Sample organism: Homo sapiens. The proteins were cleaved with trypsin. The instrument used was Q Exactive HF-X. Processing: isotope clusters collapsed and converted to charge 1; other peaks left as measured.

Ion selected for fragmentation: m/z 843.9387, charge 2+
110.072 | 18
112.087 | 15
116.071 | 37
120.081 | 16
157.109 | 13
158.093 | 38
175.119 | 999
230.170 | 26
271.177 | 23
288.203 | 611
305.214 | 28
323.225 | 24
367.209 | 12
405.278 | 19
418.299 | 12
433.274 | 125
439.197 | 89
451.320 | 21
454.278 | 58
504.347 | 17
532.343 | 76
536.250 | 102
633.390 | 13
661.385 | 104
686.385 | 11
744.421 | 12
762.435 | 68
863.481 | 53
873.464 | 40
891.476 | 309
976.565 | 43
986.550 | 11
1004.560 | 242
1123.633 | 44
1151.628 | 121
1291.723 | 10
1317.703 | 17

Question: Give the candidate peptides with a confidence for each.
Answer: {"(+304.21)-QVETELFPC(+47.98)LR": "90%"}

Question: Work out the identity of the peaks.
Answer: imm. R-NH3 = 112.087; imm. F = 120.081; y1-H2O = 157.109; y1-NH3 = 158.093; y1 = 175.119; y2-NH3 = 271.177; y2 = 288.203; cleaved tag = 305.214; a1 = 405.278; b1 = 433.274; y3 = 439.197; a2 = 504.347; b2 = 532.343; y4 = 536.250; a3 = 633.390; b3 = 661.385; b4-H2O = 744.421; b4 = 762.435; a5 = 863.481; b5-H2O = 873.464; b5 = 891.476; a6 = 976.565; b6-H2O = 986.550; b6 = 1004.560; a7 = 1123.633; b7 = 1151.628

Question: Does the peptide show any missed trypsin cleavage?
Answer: No missed sites.